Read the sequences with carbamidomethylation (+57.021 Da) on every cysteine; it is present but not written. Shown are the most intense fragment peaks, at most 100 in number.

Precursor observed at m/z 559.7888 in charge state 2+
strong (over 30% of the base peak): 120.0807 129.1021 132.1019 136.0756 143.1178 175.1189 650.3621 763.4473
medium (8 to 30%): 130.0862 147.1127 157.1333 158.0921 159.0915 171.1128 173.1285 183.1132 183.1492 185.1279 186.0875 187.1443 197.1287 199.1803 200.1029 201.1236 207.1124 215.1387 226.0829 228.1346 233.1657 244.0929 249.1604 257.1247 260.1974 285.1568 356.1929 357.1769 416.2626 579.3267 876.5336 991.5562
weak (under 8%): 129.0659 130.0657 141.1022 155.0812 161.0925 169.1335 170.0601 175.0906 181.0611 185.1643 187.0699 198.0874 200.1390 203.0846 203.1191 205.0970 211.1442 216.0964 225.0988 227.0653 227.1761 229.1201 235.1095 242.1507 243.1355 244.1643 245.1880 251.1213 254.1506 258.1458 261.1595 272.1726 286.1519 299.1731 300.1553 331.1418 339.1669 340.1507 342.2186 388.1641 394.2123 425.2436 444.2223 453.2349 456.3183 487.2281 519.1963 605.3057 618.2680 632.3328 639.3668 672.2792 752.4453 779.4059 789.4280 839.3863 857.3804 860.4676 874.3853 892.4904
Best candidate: VANAMMAQGII
Certainty: 99%
Precursor mass error: +0.6 ppm
Share of listed intensity explained: 16%
Backbone bonds with an ion: 7 of 10
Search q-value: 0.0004
Neutral mass: 1117.563 Da
Peak assignments:
132.1019	y1
143.1178	a2
171.1128	b2
227.1761	y2-H2O
245.1880	y2
285.1568	b3
339.1669	b4-NH3
356.1929	b4
487.2281	b5
618.2680	b6
632.3328	y6
672.2792	b7-NH3
857.3804	b9-NH3
874.3853	b9

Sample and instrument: Protein cleavage by trypsin. Acquired on Q Exactive HF with HCD.